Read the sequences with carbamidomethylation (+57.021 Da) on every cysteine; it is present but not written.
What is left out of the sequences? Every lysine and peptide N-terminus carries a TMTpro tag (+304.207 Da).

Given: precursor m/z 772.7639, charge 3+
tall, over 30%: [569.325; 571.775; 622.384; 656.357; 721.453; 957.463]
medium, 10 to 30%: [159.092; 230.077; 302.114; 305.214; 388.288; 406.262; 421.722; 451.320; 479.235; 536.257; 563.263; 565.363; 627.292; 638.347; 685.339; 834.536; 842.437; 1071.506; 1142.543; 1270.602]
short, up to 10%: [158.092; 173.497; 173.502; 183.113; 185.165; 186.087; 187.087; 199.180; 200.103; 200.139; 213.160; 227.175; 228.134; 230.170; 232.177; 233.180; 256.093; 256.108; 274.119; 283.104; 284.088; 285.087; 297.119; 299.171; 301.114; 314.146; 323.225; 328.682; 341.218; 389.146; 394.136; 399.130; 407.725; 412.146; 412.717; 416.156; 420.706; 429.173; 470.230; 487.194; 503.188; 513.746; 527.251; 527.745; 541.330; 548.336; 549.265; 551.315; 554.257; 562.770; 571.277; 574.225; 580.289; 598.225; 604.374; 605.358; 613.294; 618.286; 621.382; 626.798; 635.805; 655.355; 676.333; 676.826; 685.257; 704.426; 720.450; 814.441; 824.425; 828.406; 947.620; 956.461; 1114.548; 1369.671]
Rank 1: TYSWDNAQVLLVGNK
Certainty: 0.50
Alternative assignments: TYSWDNAQVILVGNK 0.50
The I/L forms fit the peaks equally well.
Observed mass: 2315.270 Da
Peak annotations for the first candidate: y_1 at 451.320, y_2 at 565.363, y_3 at 622.384, y_4 at 721.453, y_5 at 834.536, y_6 at 947.620, b_1 at 406.262, b_2 at 569.325, b_3 at 656.357, b_4 at 842.437, b_5 at 957.463, b_6 at 1071.506, b_7 at 1142.543, b_8 at 1270.602, b_9 at 1369.671, y_2-NH3 at 548.336, y_3-H2O at 604.374, y_3-NH3 at 605.358, y_4-NH3 at 704.426, b_2-H2O at 551.315, b_3-H2O at 638.347, b_4-H2O at 824.425, a_2 at 541.330, a_4 at 814.441, a_7 at 1114.548, int NA-CO at 158.092, int VL-CO at 185.165, int NA at 186.087, int LL-CO at 199.180, int AQ at 200.103, int QV-CO at 200.139, int VL at 213.160, int LL at 227.175, int QV at 228.134, int DN at 230.077, int SW-H2O at 256.108, int SW at 274.119, int AQV at 299.171, int DNA at 301.114, int WD at 302.114, int NAQ at 314.146, int QVL at 341.218, int SWD at 389.146, int WDN at 416.156, int DNAQ at 429.173, int WDNA at 487.194, int SWDN at 503.188, imm W at 159.092, cleaved tag at 305.214

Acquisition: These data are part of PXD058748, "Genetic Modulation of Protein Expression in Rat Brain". The material is from Rattus norvegicus. Conditions of this sample: material: whole brain. Proteins were proteolysed with trypsin. The spectra come from Orbitrap Fusion, and fragmentation was by HCD.